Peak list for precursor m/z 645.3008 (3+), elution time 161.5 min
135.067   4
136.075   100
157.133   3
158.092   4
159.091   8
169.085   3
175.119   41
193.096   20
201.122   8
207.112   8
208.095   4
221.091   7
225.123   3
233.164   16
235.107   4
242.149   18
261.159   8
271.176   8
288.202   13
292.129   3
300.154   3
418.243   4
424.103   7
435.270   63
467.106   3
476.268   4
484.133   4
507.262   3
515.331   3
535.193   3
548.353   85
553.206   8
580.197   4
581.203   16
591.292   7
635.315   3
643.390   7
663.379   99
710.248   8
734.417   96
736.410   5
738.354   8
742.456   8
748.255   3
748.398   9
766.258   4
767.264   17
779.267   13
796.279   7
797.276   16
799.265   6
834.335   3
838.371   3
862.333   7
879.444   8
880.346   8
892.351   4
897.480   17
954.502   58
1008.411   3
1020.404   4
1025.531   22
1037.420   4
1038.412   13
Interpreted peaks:
- 136.075: immonium Y
- 158.092: y1-NH3+
- 175.119: y1+
- 193.096: GY-CO internal
- 201.122: SL internal
- 207.112: YA-CO internal
- 221.091: GY internal
- 225.123: b2-NH3+
- 233.164: IF-CO internal
- 235.107: YA internal
- 242.149: b2+
- 261.159: IF internal
- 271.176: y2-NH3+
- 288.202: y2+
- 292.129: AGY internal
- 300.154: ADI internal
- 418.243: y3-NH3+
- 424.103: b3+
- 435.270: y3+
- 467.106: QE[Cation:Fe]GV internal
- 548.353: y4+
- 580.197: b5+
- 663.379: y5+
- 734.417: y6+
- 897.480: y7+
- 954.502: y8+
- 1025.531: y9+
Possible identities:
#1 IQEGVESLAGYADIFLR and an iron(III) ion in place of three protons (+52.911 Da), position not fixed by the fragments, 0.90
From protein: Propionyl-CoA carboxylase beta chain, mitochondrial (Pccb, Q99MN9)
Taxon: Mus musculus
Measured neutral mass: 1932.881 Da

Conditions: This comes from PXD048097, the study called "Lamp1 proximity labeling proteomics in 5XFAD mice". Source species: Mus musculus. The enzyme used for digestion was trypsin. Setup: Q Exactive, HCD.